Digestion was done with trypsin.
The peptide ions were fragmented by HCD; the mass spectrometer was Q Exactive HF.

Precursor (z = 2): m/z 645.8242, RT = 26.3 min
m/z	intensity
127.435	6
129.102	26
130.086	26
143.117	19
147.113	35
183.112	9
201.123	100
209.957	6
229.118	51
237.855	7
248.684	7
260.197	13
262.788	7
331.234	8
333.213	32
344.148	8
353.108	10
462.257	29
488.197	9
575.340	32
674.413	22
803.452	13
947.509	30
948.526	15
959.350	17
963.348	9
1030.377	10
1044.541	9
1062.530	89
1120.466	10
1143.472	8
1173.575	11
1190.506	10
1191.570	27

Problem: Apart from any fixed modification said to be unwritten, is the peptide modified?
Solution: No modification to report.

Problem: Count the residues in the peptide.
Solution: Residues: 12.

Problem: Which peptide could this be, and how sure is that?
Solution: VEDGSEVIESVK
Probability correct: 99%

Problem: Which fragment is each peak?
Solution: {"a(2)": 201.12, "y(10)": 1062.53, "b(2)": 229.12, "y(1)": 147.11, "y(3)": 333.21, "y(5)": 575.34, "y(9)": 947.51, "y(4)": 462.26, "y(11)": 1191.57, "y(1)-NH3": 130.09, "y(1)-H2O": 129.10, "y(6)": 674.41, "y(7)": 803.45, "y(11)-H2O": 1173.58, "b(5)": 488.20, "b(3)": 344.15}

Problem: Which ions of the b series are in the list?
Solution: b2, b3 and b5.

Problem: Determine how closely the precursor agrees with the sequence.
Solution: The calculated m/z equals 645.8248; accordingly, the error equals -1.0 ppm.